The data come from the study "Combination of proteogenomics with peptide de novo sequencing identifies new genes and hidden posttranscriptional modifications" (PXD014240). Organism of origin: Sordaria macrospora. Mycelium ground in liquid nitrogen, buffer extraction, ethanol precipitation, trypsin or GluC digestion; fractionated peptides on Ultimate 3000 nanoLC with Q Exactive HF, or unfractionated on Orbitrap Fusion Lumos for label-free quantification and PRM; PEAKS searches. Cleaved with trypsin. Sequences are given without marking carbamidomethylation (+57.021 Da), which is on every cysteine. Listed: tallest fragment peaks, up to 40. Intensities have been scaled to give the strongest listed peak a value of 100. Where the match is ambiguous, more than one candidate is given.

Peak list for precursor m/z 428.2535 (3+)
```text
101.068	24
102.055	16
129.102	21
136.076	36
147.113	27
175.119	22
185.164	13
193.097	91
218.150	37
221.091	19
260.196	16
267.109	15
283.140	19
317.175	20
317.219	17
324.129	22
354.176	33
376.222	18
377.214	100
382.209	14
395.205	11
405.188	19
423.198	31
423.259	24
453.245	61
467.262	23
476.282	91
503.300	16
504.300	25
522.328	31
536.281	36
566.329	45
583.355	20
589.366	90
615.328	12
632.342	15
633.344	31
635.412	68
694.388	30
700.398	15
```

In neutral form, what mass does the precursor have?
From (m/z − 1.00728) × 3 we get 1281.739 Da.

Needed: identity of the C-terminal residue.
R (arginine).

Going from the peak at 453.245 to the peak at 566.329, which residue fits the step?
The difference is 113.084, which corresponds to leucine or isoleucine (L/I), residue mass 113.084.

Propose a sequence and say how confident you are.
1. VPNAAIQLVTTR (99%)

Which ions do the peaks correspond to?
175.12	y1
283.14	int(PNA)
354.18	int(PNAA)
377.21	y3
382.21	b4
453.25	b5
467.26	int(PNAAI)
476.28	y4
566.33	b6
589.37	y5
694.39	b7
700.40	y6-17
Probably co-isolated: EHGVILEWVAK, charge 3, m/z 427.57; its peaks: y1 147.11, y2 218.15, b2 267.11, y3 317.22, b3 324.13, b4 423.20, y4 503.30, b5 536.28, y5 632.34